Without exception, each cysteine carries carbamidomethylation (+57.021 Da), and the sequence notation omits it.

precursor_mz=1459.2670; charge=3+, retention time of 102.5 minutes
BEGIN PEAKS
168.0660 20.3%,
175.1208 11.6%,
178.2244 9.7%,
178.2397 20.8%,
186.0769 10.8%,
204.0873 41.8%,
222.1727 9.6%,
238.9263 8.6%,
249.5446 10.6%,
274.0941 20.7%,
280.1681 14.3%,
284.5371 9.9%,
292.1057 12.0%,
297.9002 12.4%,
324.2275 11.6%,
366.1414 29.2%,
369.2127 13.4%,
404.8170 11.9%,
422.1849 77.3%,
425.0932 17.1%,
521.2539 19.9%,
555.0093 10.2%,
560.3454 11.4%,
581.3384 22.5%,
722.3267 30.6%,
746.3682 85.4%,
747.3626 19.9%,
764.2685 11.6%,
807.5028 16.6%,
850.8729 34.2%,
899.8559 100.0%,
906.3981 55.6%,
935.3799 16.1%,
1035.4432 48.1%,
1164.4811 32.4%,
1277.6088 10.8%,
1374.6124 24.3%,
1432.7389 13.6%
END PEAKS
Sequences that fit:
1. LIPLLEQPVT[Phospho]EDDS[Phospho]EEEFFDAPCS[Phospho]PLEECPQVSCR 0.75
Precursor neutral mass: 4374.779 Da
What each peak is: y14++ 899.86; y6 746.37; y3 422.18; y7 906.40; y8 1035.44; y14-H3PO4++ 850.87; y9 1164.48; y12-H3PO4++ 722.33; y11 1374.61; y4 521.25; int PCS[Phospho] 425.09; b7 807.50; y15++ 935.38; int PCS[Phospho]PLE 764.27; b3 324.23; y1 175.12

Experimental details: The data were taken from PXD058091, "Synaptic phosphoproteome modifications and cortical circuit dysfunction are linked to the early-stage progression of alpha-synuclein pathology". Source species: Mus musculus. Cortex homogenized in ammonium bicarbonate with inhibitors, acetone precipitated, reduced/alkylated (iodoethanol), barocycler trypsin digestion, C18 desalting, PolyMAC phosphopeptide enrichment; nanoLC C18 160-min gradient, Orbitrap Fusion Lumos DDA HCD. Sample details: strain: C57; material: sensorimotor cortex homogenate; treatment: alpha-synuclein preformed fibrils; time: 3 months post-injection; extract: phosphopeptide enrichment (PolyMAC). Cleaved with trypsin. MS/MS on Orbitrap Fusion Lumos, fragmentation by HCD.